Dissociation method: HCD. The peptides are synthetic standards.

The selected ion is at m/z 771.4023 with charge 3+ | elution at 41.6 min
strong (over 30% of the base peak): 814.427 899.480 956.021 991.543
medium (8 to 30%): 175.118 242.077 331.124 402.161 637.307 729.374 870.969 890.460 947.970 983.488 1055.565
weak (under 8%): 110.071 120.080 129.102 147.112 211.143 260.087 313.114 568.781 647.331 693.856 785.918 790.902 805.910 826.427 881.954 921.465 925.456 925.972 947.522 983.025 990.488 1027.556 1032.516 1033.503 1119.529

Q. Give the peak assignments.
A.
y1 +R 175.118
y9^2+ 568.781
y10^2+ +H 637.307
y11^2+ +L 693.856
y12^2+ +A 729.374
y13^2+ +I 785.918
y14^2+ +G 814.427
y15^2+ +L 870.969
y16^2+ +G 899.480
y17^2+ +L 956.021
y18^2+ +A 991.543
y20^2+ +GA 1055.565
b3 +DSG 260.087
b4 +A 331.124
b5 +A 402.161
y9-17 1119.529
y14-17^2+ 805.910
y18-17^2+ 983.025
b3-18 242.077
b4-18 313.114
H immonium 110.071

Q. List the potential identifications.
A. DSGAALGLGIALHSPC(cam)YAQVRR
Certainty: near certain, 99%